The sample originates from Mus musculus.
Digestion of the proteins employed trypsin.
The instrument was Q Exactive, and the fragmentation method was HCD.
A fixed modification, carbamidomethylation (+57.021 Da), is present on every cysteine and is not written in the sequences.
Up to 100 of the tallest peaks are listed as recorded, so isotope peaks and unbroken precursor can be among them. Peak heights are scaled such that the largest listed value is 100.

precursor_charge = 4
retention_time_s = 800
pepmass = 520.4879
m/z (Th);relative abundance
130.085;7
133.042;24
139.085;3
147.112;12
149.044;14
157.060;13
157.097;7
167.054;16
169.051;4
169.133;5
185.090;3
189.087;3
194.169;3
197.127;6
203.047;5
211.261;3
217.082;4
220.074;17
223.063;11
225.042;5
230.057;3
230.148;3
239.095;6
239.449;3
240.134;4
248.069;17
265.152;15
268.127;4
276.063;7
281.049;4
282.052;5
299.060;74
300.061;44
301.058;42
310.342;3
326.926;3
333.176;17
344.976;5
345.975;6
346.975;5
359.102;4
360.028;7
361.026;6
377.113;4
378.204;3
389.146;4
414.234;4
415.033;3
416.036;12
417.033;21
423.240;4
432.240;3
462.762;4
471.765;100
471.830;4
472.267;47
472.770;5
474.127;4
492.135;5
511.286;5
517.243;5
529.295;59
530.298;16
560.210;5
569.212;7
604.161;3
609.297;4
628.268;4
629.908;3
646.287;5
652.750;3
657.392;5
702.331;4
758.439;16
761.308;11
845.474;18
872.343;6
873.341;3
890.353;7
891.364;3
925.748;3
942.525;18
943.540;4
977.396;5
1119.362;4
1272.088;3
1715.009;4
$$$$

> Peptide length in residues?
Number of residues: 18.

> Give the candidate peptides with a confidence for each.
CSEDEKLCDPSTKPVGEK (confidence 0.99)

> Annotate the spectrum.
147.11 y1, 333.18 y3, 432.24 y4, 529.30 y5, 265.15 y5^2+, 657.39 y6, 758.44 y7, 845.47 y8, 423.24 y8^2+, 942.53 y9, 471.77 y9^2+, 609.30 y11^2+, 248.07 b2, 377.11 b3, 492.14 b4, 569.21 b9^2+, 130.09 y1-NH3, 414.23 y4-H2O, 511.29 y5-H2O, 462.76 y9-H2O^2+, 230.06 b2-H2O, 359.10 b3-H2O, 474.13 b4-H2O, 560.21 b9-H2O^2+, 652.75 b11-NH3^2+, 133.04 a1, 220.07 a2, 157.10 int VG, 169.13 int PV-CO, 185.09 int PS, 189.09 int ST, 197.13 int PV, 217.08 int SE, 230.15 int TK, 276.06 int CD, 389.15 int LCD, 517.24 int KLCD, 472.27 y9^2+ M+1, 472.77 y9^2+ M+2, 530.30 y5 M+1